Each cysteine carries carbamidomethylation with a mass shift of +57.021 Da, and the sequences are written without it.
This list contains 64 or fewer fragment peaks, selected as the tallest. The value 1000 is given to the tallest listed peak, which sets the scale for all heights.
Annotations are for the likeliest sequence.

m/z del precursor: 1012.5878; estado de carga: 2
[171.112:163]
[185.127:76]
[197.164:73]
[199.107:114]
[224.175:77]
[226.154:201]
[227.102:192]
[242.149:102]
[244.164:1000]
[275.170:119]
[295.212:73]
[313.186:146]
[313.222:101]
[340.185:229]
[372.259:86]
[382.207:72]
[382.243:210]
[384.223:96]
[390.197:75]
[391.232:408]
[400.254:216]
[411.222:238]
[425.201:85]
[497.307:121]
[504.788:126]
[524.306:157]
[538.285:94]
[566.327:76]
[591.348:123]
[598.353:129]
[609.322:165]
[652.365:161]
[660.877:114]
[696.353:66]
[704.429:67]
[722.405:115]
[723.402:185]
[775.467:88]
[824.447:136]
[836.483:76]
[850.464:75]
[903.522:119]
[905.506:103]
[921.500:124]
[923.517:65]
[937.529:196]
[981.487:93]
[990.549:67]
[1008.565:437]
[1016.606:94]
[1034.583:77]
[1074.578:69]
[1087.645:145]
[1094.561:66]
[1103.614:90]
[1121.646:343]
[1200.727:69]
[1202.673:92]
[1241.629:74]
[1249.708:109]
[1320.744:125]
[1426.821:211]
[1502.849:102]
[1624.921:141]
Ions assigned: 171.112 [int PT-CO], 185.127 [int LA], 199.107 [int PT], 224.175 [b2-H2O], 226.154 [y2-H2O], 227.102 [int PE], 242.149 [int IQ], 244.164 [y2], 295.212 [b3-H2O], 313.186 [int AIQ], 313.222 [b3], 340.185 [int PEI], 372.259 [a4], 382.243 [b4-H2O], 384.223 [int AIQA], 391.232 [y3], 400.254 [b4], 411.222 [int PEIA], 425.201 [int PTPE], 497.307 [b5], 504.788 [b10++], 524.306 [int PEIAI], 538.285 [int PTPEI], 591.348 [y5], 598.353 [b6], 609.322 [int PTPEIA], 652.365 [b13-NH3++], 660.877 [b13++], 704.429 [y6], 775.467 [y7], 824.447 [b8], 903.522 [y8], 937.529 [b9], 990.549 [b10-H2O], 1008.565 [b10], 1016.606 [y9], 1087.645 [y10], 1121.646 [b11], 1200.727 [y11], 1249.708 [b12], 1320.744 [b13], 1426.821 [y13], 1502.849 [b15-H2O], 1624.921 [y15]
Hits:
1. KLASPTPEIAIQALSIFPK: 99%
Mods: none
Formula: C95H158N22O26
Precursor error: -5.3 ppm
Explained intensity: 81%
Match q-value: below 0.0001
Neutral mass: 2023.161 Da

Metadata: Sample from Flavobacterium johnsoniae UW101. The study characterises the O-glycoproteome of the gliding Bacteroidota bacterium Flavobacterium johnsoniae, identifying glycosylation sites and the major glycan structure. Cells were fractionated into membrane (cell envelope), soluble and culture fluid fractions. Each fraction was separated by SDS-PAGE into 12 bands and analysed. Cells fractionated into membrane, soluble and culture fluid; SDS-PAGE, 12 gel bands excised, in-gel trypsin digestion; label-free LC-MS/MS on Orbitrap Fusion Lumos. The sample: strain: UW101; material: soluble fraction; extract: SDS-PAGE gel bands, trypsin digest. The sample was digested using trypsin. Instrument = Orbitrap Fusion Lumos.